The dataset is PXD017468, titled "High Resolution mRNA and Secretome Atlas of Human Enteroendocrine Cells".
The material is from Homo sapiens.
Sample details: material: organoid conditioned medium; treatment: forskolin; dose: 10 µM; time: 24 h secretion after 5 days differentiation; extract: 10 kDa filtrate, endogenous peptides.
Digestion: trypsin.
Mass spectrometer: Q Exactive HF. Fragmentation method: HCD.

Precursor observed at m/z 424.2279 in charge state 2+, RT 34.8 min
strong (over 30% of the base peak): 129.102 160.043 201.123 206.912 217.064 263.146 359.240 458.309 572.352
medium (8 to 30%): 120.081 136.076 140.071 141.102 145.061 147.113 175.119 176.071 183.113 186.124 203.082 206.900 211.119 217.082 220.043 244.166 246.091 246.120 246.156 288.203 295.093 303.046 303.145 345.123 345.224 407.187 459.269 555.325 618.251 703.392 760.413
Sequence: SGMNVARL
Match probability: 99%
Other candidates: n/a
PTMs: none; Molecular formula: C34H62N12O11S; Monoisotopic mass: 846.4382 Da; Precursor mass error: +3.6 ppm; Bond coverage: 6 of 7; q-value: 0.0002; Source protein: Pyruvate kinase PKM (PKM, P14618); Location: 67-74; Organism: Homo sapiens; Observed mass: 846.441 Da; Cleavage: one end was not made by the enzyme
Annotation: 288.203 [y2], 359.240 [y3], 458.309 [y4], 572.352 [y5], 703.392 [y6], 760.413 [y7], 145.061 [b2], 555.325 [y5-NH3]